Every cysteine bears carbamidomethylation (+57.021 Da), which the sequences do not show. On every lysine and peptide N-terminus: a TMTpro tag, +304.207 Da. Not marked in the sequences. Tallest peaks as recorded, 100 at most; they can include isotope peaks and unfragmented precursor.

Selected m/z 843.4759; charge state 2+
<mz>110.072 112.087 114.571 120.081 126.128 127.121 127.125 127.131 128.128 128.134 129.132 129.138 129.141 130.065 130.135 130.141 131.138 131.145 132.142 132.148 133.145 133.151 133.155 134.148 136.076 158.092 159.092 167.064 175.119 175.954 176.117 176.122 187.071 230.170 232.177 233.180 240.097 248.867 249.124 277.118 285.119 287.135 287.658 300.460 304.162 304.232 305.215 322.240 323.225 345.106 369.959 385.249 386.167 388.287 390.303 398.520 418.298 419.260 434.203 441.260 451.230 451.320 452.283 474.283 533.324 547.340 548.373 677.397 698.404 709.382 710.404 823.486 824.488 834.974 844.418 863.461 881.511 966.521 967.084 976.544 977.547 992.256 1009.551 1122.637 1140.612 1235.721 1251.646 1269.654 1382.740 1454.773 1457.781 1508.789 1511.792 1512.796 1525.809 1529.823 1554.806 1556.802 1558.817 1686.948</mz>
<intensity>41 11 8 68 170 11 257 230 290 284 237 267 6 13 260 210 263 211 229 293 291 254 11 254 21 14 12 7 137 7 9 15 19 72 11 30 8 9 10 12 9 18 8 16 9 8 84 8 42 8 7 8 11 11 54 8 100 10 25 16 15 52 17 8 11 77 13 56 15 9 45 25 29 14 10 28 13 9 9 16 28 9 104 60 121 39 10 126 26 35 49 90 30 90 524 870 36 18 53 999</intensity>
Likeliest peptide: LEYLGEIIFQ[+0.9840]R
Conf.: very strong
Other possibilities: none close
Elemental formula: C73[13C]7H125N15[15N]2O22; Theoretical neutral mass: 1684.9361 Da; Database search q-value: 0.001; Species: Python bivittatus; Neutral mass: 1684.937 Da; Residues whose order the peaks leave open: G5-E6
Fragment annotation:
y1 175.12
y2 304.16
y3 451.23
y5 677.40
y7 863.46
y8 976.54
b1 418.30
b2 547.34
b3 710.40
b4 823.49
b6 1009.55
b7 1122.64
b8 1235.72
y1-NH3 158.09
y2-NH3 287.14
y3-NH3 434.20
a1 390.30
imm. R-NH3 112.09
imm. F 120.08
imm. Y 136.08
whole tag 305.22
tag reporter 126.13
tag reporter 127.12
tag reporter 127.13
tag reporter 127.13
tag reporter 128.13
tag reporter 128.13
tag reporter 129.13
tag reporter 129.14
tag reporter 129.14
tag reporter 130.14
tag reporter 130.14
tag reporter 131.14
tag reporter 131.15
tag reporter 132.14
tag reporter 132.15
tag reporter 133.15
tag reporter 133.15
tag reporter 133.16
tag reporter 134.15
y1 iso1 176.12

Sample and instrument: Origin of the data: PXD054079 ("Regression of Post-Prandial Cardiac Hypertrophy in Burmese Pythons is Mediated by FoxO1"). The sample analysed here came from Python bivittatus. Recorded for this sample: material: heart ventricle tissue; mixed: pooled feeding timepoints (TMT multiplex). Digestion: trypsin. Measurements were performed with Q Exactive HF-X as the instrument. Fragment peaks have been charge-reduced to 1+ wherever their charge could be determined.